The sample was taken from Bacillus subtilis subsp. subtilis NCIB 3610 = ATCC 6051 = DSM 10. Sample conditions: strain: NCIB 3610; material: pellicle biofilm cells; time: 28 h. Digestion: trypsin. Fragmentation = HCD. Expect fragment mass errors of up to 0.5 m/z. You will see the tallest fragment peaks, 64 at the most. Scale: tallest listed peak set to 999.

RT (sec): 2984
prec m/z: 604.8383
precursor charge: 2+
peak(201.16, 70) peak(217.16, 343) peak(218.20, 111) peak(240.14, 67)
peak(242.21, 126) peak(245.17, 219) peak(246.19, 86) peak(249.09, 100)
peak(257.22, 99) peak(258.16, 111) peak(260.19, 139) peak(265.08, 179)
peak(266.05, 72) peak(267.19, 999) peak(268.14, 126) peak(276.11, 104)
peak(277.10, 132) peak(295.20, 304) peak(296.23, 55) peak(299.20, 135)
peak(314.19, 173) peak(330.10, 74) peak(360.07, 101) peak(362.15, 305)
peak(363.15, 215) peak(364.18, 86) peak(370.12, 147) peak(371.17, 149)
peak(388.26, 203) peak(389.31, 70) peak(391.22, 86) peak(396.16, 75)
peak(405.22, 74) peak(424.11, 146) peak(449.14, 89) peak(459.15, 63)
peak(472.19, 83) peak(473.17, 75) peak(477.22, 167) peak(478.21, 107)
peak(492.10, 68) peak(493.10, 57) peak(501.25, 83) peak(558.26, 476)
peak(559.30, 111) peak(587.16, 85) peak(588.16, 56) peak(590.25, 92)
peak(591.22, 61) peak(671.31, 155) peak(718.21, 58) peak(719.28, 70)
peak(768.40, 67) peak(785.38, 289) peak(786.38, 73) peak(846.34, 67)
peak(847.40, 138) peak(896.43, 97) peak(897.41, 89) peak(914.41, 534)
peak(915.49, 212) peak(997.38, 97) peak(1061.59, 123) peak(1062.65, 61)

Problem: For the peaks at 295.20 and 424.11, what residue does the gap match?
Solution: The gap is 128.91, which matches glutamate (E), residue mass 129.04.

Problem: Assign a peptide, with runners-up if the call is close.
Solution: FFENLGIQLK
Confidence: almost certain

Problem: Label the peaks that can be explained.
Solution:
267.19 → a2+
914.41 → y8+
558.26 → y5+
295.20 → b2+
785.38 → y7+
915.49 → y8+ iso1
388.26 → y3+
671.31 → y6+
371.17 → y3-NH3+
370.12 → y3-H2O+
424.11 → b3+
260.19 → y2+
277.10 → b2-H2O+
242.21 → y2-H2O+
1061.59 → y9+
559.30 → y5+ iso1
896.43 → y8-H2O+
501.25 → y4+
396.16 → a3+
786.38 → y7+ iso1
389.31 → y3+ iso1
768.40 → y7-NH3+

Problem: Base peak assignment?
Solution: For m/z 267.19, the assignment is a2+: the first 2 residues (FF), charge 1+, minus CO.

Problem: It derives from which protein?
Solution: Uncharacterized protein YtfP (ytfP, Q795R8), residues 87 to 96.